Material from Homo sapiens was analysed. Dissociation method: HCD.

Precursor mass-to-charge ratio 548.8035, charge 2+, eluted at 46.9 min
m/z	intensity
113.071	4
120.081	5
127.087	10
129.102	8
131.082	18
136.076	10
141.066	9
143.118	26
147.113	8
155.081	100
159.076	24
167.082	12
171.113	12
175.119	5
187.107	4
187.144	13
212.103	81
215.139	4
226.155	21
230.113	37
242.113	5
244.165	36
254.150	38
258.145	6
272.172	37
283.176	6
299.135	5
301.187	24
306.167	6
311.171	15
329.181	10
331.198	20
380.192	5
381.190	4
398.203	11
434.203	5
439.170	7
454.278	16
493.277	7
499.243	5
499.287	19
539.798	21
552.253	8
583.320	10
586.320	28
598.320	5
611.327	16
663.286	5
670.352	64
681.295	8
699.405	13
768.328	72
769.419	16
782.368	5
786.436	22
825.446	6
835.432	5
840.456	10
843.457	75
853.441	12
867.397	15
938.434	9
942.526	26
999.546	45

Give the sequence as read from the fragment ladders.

The precursor ion at m/z 548.8035 carries charge 2+, so its neutral mass is 1095.592 Da.

From the C-terminus, the y series, with water plus one proton (19.018) as its origin:
y1 147.113: +128.095 = K
y2 244.165: +97.052 = P
y3 331.198: +87.033 = S
y5 499.287: +168.089 = a gap (could be A + P, in either order)
y6 586.320: +87.033 = S
y7 699.405: +113.085 = L/I
y8 786.436: +87.031 = S
y9 843.457: +57.021 = G
y10 942.526: +99.069 = V
y11 999.546: +57.020 = G
Interval from the last y ion to the full peptide (MH+): 97.05 = P

b ladder (N-terminus first), start = proton (1.007):
b2 155.081: +154.074 = a gap (could be G + P, in either order)
b3 254.150: +99.069 = V
b4 311.171: +57.021 = G
b5 398.203: +87.032 = S
b7 598.320: +200.117 = a gap (could be L/I + S, or T + V, in either order)
b? 853.441: +255.121 = a stretch of undetermined residues
From the final b ion to the full peptide (MH+, water subtracted): 225.15 = a gap (could be K + P, in either order)

So far the sequence reads PGVGSLS(168.089 Da)SPK, with masses in place of the unread parts. I and L are not distinguished.

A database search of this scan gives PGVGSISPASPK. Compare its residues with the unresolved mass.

PA weighs 168.090, for the gap of 168.089.
The whole peptide comes to 1095.592 Da, against 1095.592 measured.

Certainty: confident, 99%
Identified fragments: y(1) = 147.113, y(2) = 244.165, y(3) = 331.198, y(5) = 499.287, y(6) = 586.320, y(7) = 699.405, y(8) = 786.436, y(9) = 843.457, y(10) = 942.526, y(11) = 999.546, b(2) = 155.081, b(3) = 254.150, b(4) = 311.171, b(5) = 398.203, b(7) = 598.320, b(10) = 853.441, y(1)-H2O = 129.102, y(9)-H2O = 825.446, b(5)-H2O = 380.192, b(6)-H2O = 493.277, b(10)-H2O = 835.432, a(2) = 127.087, a(3) = 226.155, a(4) = 283.176, prec-H2O++ = 539.798, int(AS-CO) = 131.082, int(AS-H2O) = 141.066, int(AS) = 159.076, int(GSI) = 258.145